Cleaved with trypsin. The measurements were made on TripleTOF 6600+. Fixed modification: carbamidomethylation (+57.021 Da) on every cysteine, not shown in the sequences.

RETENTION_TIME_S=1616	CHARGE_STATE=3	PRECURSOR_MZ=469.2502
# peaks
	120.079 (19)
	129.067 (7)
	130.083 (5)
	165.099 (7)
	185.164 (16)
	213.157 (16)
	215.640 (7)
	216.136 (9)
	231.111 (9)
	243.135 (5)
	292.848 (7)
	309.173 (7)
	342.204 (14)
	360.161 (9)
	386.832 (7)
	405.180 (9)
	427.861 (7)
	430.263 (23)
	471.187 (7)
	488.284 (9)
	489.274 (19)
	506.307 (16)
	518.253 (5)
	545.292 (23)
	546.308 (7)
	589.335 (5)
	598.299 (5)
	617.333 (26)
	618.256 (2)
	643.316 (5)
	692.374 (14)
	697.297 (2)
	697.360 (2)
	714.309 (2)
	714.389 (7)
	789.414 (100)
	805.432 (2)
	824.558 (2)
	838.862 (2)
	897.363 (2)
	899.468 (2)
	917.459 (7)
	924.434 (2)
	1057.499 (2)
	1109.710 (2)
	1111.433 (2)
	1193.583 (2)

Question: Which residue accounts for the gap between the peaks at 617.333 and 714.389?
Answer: The residue mass of proline (P) is 97.053, which matches the gap of 97.056.

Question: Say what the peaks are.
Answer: 430.263 y(4); 215.640 y(4)++; 545.292 y(5); 692.374 y(6); 789.414 y(7); 917.459 y(8); 1193.583 y(10); 213.157 b(2); 342.204 b(3); 489.274 b(4); 617.333 b(5); 714.389 b(6); 216.136 y(2)-H2O; 899.468 y(8)-H2O; 697.360 b(6)-NH3; 185.164 a(2); 589.335 a(5); 243.135 internal IE; 405.180 internal EFQ; 120.079 Imm-F

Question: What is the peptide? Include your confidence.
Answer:
1) VIEFQPFDPVSK - 99%

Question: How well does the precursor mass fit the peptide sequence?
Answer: Using the theoretical m/z of 469.2502, one obtains an error of -0.1 ppm.

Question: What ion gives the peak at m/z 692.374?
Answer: Peak m/z 692.374 -> y(6): the last 6 residues (FDPVSK), charge 1+.

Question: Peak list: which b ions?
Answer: b2, b3, b4, b5 and b6.